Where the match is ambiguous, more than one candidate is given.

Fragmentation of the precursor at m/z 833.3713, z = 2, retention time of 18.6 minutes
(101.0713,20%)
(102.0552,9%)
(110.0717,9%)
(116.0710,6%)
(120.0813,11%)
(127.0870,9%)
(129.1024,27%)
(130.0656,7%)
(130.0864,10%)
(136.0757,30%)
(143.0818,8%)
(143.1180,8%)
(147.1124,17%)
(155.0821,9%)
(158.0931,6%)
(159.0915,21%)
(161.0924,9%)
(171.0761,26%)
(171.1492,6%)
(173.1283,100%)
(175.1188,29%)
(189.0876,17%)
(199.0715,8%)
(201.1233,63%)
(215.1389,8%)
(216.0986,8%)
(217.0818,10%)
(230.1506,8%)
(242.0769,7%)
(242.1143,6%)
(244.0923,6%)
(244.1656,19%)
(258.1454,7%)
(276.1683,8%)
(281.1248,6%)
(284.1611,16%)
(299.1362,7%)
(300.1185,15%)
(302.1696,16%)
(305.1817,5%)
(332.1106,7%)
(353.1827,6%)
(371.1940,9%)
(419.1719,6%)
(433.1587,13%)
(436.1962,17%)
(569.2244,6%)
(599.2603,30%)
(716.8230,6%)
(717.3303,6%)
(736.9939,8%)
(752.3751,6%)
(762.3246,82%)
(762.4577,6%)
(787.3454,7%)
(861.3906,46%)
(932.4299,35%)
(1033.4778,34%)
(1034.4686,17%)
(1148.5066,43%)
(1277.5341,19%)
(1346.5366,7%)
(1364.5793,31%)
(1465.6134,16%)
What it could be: no confident match
Observed mass: 1664.728 Da

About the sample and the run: The proteins underwent trypsin digestion. MS2 spectra: HCD, acquired on Q Exactive HF.